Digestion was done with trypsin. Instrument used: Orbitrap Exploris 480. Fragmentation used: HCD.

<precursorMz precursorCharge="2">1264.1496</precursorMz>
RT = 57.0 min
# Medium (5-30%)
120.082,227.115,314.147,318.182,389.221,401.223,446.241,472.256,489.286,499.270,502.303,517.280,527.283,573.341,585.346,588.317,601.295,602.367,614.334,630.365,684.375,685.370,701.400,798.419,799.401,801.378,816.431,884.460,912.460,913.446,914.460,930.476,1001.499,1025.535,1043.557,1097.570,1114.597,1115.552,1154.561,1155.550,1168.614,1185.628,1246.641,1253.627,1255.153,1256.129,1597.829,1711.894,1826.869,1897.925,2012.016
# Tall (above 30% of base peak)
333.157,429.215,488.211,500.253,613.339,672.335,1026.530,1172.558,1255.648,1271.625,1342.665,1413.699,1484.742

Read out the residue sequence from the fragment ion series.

The precursor ion (m/z 1264.1496, charge 2+) has a neutral mass of 2526.285 Da.

y ions read from the C-terminal end; the starting point is water plus a proton (19.018):
y2 227.115: +208.097 = a gap consistent with A + H
y3 314.147: +87.032 = S
y5 488.211: +174.064 = a gap consistent with A + C, or S + S
y6 601.295: +113.084 = L/I
y7 672.335: +71.040 = A
y8 801.378: +129.043 = E
y9 914.460: +113.082 = L/I
y10 1001.499: +87.039 = S
y12 1172.558: +171.059 = a gap consistent with G + N
y13 1271.625: +99.067 = V
y14 1342.665: +71.040 = A
y15 1413.699: +71.034 = A
y16 1484.742: +71.043 = A
y17 1597.829: +113.087 = L/I
y? 1897.925: +300.096 = a gap (residues unknown)
Intact peptide (MH+) less the final y ion: 629.37 = a gap (residues unknown)

b ladder, read from the N-terminal end, beginning with a proton (1.007):
b? 333.157: +332.150 = a gap (residues unknown)
b? 446.241: +113.084 = L/I
b? 517.280: +71.039 = A
b? 630.365: +113.085 = L/I
b? 701.400: +71.035 = A
b? 816.431: +115.031 = D
b? 930.476: +114.045 = N
b? 1043.557: +113.081 = L/I
b? 1114.597: +71.040 = A
b? 1185.628: +71.031 = A

Combined: [332.150]LALADNLAAAV[171.059]SLEAL[174.064]S[208.097]. These steps give only the mass of each gap. Any L could be I.

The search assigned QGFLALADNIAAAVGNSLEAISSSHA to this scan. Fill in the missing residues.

- QGF: calculated 332.148, observed 332.150
- GN: calculated 171.064, observed 171.059
- SS: calculated 174.064, observed 174.064
- HA: calculated 208.096, observed 208.097
Total: 2526.271 Da calculated, 2526.285 Da from the precursor.

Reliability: 99%
Fragment annotation:
  227.12 y2
  314.15 y3
  488.21 y5
  601.30 y6
  672.34 y7
  801.38 y8
  914.46 y9
  1001.50 y10
  1172.56 y12
  1271.63 y13
  1342.67 y14
  1413.70 y15
  1484.74 y16
  1597.83 y17
  1897.93 y20
  333.16 b3
  446.24 b4
  517.28 b5
  630.37 b6
  701.40 b7
  816.43 b8
  930.48 b9
  1043.56 b10
  1114.60 b11
  1185.63 b12
  1154.56 y12-H2O
  1253.63 y13-H2O
  429.22 b4-NH3
  499.27 b5-H2O
  500.25 b5-NH3
  613.34 b6-NH3
  684.38 b7-NH3
  798.42 b8-H2O
  912.46 b9-H2O
  913.45 b9-NH3
  1025.54 b10-H2O
  1026.53 b10-NH3
  1097.57 b11-NH3
  1168.61 b12-NH3
  489.29 a5
  602.37 a6
  1255.15 precursor-H2O(2+)
  1255.65 precursor-NH3(2+)
  318.18 int(GFL)
  389.22 int(GFLA)
  120.08 immonium F